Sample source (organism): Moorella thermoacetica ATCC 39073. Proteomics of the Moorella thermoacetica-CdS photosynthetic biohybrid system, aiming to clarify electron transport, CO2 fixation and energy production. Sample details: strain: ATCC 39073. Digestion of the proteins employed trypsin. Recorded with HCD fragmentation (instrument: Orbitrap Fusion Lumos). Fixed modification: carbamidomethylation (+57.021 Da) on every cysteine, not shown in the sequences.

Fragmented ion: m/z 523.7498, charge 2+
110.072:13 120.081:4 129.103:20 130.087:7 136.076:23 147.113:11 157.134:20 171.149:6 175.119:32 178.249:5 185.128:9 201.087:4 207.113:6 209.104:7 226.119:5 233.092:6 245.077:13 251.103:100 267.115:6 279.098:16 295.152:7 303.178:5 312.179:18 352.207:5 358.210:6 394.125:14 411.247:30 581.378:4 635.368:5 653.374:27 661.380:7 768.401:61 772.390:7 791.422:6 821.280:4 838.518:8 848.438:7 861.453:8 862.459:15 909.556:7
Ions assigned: {"175.119": "y1+ +R", "312.179": "y2+ +H", "411.247": "y3+ +V", "653.374": "y5+ +EI", "768.401": "y6+ +D", "279.098": "b2+ +DY", "394.125": "b3+ +D", "295.152": "y2-NH3+", "635.368": "y5-H2O+", "251.103": "a2+", "245.077": "internal DE", "110.072": "H immonium", "136.076": "Y immonium"}
Putative IDs:
- DYDEIVHR (prob. 99%)
Formula: C45H67N13O16; Monoisotopic mass: 1045.4829 Da; Precursor error: +2.1 ppm; Share of listed intensity explained: 64%; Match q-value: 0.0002; Precursor neutral mass: 1045.485 Da; Residues the ladder does not order: D1-Y2, E4-I5